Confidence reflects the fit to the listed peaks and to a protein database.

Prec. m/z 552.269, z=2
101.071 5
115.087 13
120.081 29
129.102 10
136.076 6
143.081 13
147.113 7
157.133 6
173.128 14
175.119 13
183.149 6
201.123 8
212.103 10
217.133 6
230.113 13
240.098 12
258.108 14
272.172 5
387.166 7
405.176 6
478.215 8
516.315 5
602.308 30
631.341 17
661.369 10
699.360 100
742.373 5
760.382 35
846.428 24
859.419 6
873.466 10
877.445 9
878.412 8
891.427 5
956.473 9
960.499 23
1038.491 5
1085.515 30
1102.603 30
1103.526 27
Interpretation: QEFPPLC[Carbamidomethyl]GR, 99%
Modified residues: carbamidomethylation on C7; Formula: C48H74N14O14S; Calculated mass: 1102.5230 Da; Intensity explained: 47%; Bond coverage: 4 of 8; Neutral mass: 1102.523 Da; Order not shown by the fragments: Q1-E2, P5-G8
Ion assignments: 101.071: a1, 120.081: imm(F), 175.119: y1, 230.113: a2, 240.098: b2-H2O, 258.108: b2, 387.166: b3-H2O, 405.176: b3, 602.308: y5, 699.360: y6, 846.428: y7, 1103.526: p

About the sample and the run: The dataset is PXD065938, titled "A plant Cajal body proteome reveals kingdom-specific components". Sample origin: Nicotiana benthamiana. Sample conditions: material: leaf nuclear fractions and isolated Cajal bodies; extract: fluorescence-activated sorted nuclei and particles, crosslink reversed; method: label-free, Orbitrap Exploris 480, top20 HCD; pooled peak list. The protease used was trypsin. Processing: isotope clusters collapsed and converted to charge 1; other peaks left as measured.